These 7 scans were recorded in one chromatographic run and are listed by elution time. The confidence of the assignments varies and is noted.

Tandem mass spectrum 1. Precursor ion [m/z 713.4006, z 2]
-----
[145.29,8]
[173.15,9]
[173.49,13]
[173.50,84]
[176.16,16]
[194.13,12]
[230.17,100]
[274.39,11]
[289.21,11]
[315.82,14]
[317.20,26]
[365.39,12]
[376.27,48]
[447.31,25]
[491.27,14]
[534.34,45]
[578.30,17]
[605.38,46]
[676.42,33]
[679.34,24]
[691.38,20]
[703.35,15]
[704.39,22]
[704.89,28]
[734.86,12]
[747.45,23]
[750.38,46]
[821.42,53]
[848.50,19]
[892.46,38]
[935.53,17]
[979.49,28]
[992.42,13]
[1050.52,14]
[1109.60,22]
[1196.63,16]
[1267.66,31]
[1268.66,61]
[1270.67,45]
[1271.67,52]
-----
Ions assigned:
376.27	y1
447.31	y2
534.34	y3
605.38	y4
676.42	y5
747.45	y6
848.50	y7
935.53	y8
1109.60	y10
317.20	b1
491.27	b3
578.30	b4
679.34	b5
750.38	b6
821.42	b7
892.46	b8
979.49	b9
1050.52	b10
289.21	a1
704.39	precursor-H2O^2+
704.89	precursor-NH3^2+
230.17	cleaved tag
Best candidate: (tmt)-SSSSTAAASAK(tmt) - almost certain
Formula: C53[13C]8H106N14[15N]2O22 | Bond coverage: 9 of 10 | Taxon: Sus scrofa

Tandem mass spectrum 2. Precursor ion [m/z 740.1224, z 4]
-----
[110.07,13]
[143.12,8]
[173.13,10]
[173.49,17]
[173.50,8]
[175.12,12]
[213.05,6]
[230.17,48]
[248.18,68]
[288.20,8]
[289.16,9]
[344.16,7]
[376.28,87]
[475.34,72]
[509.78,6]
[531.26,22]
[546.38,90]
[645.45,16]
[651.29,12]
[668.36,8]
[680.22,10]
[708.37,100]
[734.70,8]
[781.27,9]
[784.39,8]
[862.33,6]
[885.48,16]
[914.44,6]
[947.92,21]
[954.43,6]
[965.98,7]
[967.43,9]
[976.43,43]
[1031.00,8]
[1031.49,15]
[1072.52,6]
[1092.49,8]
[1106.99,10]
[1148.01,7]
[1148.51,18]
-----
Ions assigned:
376.28	y1
475.34	y2
546.38	y3
645.45	y4
947.92	b16^2+
976.43	b17^2+
651.29	b17^3+
967.43	b17-H2O^2+
1148.01	b20-H2O^2+
1148.51	b20-NH3^2+
110.07	H immonium
230.17	cleaved tag
Best candidate: (tmt)-DN(-nh3)GDGTHTVHYTPATDGPYTVAVK(tmt) - less likely

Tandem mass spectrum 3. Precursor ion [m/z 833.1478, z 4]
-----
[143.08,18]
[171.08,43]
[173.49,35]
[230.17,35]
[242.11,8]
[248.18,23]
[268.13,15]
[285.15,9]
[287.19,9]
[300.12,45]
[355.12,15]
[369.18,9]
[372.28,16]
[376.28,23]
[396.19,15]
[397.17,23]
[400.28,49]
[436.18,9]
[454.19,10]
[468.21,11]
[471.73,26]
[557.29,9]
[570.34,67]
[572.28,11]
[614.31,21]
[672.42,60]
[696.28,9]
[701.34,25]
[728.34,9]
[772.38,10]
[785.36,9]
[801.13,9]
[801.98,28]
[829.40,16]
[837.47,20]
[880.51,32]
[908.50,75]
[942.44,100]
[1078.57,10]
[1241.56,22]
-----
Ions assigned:
557.29	y5
614.31	y6
701.34	y7
772.38	y8
829.40	y9
942.44	y10
471.73	y10^2+
1241.56	y13
287.19	b1
400.28	b2
570.34	b4
837.47	b7
908.50	b8
1078.57	b10
372.28	a2
880.51	a8
143.08	internal P(ox)G-CO
171.08	internal P(ox)G
242.11	internal P(ox)GA
268.13	internal P(ox)GP
300.12	internal P(ox)GE
396.19	internal P(ox)GPQ
397.17	internal PP(ox)GE
230.17	cleaved tag
Best candidate: (tmt)-GLP(ox)GPP(ox)GAP(ox)GPQGFQGPP(ox)GEP(ox)GEP(ox)GASGPMGPR - less likely

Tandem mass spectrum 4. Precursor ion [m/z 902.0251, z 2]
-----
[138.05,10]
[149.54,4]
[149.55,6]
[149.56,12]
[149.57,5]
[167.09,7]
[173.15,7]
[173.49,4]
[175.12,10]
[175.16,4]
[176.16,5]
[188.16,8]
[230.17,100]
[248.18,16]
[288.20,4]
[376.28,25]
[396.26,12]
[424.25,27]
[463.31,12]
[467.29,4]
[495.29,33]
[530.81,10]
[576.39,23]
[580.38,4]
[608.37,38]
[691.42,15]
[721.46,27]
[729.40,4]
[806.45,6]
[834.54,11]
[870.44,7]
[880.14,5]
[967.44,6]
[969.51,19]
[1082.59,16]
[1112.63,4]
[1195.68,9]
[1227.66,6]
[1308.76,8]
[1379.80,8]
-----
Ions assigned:
376.28	y1
463.31	y2
576.39	y3
691.42	y4
806.45	y5
969.51	y6
1082.59	y7
1195.68	y8
1308.76	y9
1379.80	y10
424.25	b1
495.29	b2
608.37	b3
721.46	b4
834.54	b5
1112.63	b7
1227.66	b8
396.26	a1
467.29	a2
580.38	a3
230.17	cleaved tag
Best candidate: (tmt)-H(cam)ALIIYDDLSK(tmt) - highly likely
Formula: C77[13C]8H137N17[15N]2O23 | Bond coverage: 10 of 10

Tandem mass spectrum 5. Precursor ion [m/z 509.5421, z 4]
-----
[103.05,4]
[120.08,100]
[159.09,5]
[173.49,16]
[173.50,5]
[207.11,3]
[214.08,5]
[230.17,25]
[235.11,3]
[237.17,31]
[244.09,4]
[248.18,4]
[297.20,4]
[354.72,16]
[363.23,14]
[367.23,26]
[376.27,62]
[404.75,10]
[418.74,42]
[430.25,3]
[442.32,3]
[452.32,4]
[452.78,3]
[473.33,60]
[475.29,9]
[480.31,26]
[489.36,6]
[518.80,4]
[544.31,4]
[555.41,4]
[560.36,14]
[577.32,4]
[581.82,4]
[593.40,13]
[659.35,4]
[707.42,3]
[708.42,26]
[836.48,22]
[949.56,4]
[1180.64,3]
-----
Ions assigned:
376.27	y1
473.33	y2
237.17	y2^2+
560.36	y3
707.42	y4
367.23	b1
480.31	b2
593.40	b3
297.20	b3^2+
708.42	b4
354.72	b4^2+
836.48	b5
418.74	b5^2+
949.56	b6
475.29	b6^2+
518.80	b7^2+
1180.64	b9
581.82	b9-H2O^2+
452.32	a2
207.11	internal FS-CO
235.11	internal FS
244.09	internal DQ
120.08	F immonium
230.17	cleaved tag
Best candidate: (tmt)-HIIDQLSSGFFSPK(tmt) isolated at M+1 - almost certain
Formula: C89[13C]8H150N20[15N]2O25 | Bond coverage: 12 of 13

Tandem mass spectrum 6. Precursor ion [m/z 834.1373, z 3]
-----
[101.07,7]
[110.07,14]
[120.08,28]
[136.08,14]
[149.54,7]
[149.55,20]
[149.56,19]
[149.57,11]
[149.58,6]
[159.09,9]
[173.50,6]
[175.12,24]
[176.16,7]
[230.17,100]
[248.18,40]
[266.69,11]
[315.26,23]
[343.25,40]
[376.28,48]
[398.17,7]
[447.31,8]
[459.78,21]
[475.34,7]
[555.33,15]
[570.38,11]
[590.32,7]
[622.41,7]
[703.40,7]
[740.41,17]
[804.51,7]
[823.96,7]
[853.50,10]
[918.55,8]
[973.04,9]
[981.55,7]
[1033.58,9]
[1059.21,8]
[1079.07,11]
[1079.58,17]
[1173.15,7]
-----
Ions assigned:
376.28	y1
266.69	y2^2+
918.55	y6
459.78	y6^2+
1033.58	y7
823.96	y12^2+
973.04	y15^2+
1079.07	y17^2+
343.25	b1
555.33	b3
740.41	b5
853.50	b6
981.55	b7
315.26	a1
398.17	internal PDGQ
101.07	Q immonium
159.09	W immonium
230.17	cleaved tag
1079.58	y17^2+ iso1
Best candidate: (tmt)-LPDGQLQVTWVDLASDRK(tmt) isolated at M+1 - almost certain
Formula: C106[13C]8H185N27[15N]2O33 | Bond coverage: 9 of 17

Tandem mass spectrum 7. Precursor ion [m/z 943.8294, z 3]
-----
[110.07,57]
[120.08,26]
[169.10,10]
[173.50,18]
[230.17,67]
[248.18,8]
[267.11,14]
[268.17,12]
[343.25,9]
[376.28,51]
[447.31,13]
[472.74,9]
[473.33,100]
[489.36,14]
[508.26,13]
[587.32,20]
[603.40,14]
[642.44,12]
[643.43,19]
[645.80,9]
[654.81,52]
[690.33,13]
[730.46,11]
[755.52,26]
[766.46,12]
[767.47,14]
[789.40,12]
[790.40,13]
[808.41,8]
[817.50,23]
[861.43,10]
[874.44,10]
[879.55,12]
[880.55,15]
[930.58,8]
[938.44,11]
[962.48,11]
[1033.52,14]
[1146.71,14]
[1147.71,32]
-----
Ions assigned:
376.28	y1
489.36	y2
603.40	y3
766.46	y4
879.55	y5
1146.71	y8
343.25	b1
587.32	b3
789.40	b5
268.17	internal PAV
110.07	H immonium
230.17	cleaved tag
767.47	y4 iso1
790.40	b5 iso1
880.55	y5 iso1
1147.71	y8 iso1
Best candidate: (tmt)-IEDMAM(ox)MPHLHEPAVLYNLK(tmt) isolated at M+3 - about even; else (tmt)-IEDMAMM(ox)PHLHEPAVLYNLK(tmt) isolated at M+3 - less likely
The fragments leave the site open.
Taxon: Sus scrofa

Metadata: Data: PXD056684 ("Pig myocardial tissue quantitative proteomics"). Sampled organism(s): Sus scrofa domesticus. The sample: strain: Large White; material: myocardial tissue. Protein cleavage by trypsin. Data were collected with HCD fragmentation on Orbitrap Fusion.